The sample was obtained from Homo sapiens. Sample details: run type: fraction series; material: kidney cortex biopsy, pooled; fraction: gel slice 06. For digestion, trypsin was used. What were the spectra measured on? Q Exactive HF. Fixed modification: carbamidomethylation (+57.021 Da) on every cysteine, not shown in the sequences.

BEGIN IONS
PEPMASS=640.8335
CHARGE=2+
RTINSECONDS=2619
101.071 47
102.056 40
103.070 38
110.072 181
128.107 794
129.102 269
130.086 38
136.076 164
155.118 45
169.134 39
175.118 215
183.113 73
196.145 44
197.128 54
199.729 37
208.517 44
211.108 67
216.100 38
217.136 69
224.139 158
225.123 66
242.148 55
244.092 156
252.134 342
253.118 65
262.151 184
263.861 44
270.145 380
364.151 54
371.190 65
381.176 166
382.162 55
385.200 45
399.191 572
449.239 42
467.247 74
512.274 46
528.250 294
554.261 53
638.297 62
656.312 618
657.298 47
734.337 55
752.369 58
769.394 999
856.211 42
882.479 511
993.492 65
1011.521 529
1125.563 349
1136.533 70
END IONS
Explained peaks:
ion	m/z
y1	175.118
y2	262.151
y4	528.250
y5	656.312
y6	769.394
y6^2	385.200
y7	882.479
y8	1011.521
y9	1125.563
b2	270.145
b3	399.191
b4	512.274
y5-H2O	638.297
y6-NH3	752.369
b2-H2O	252.134
b2-NH3	253.118
b3-H2O	381.176
b3-NH3	382.162
a1	128.107
a2	242.148
a3	371.190
int(NE-CO)	216.100
int(NE)	244.092
imm Q	101.071
imm E	102.056
imm H	110.072
Candidate peptides: {"[Acetyl]-LNELLQEHSR": "60%"}
Measured neutral mass: 1279.652 Da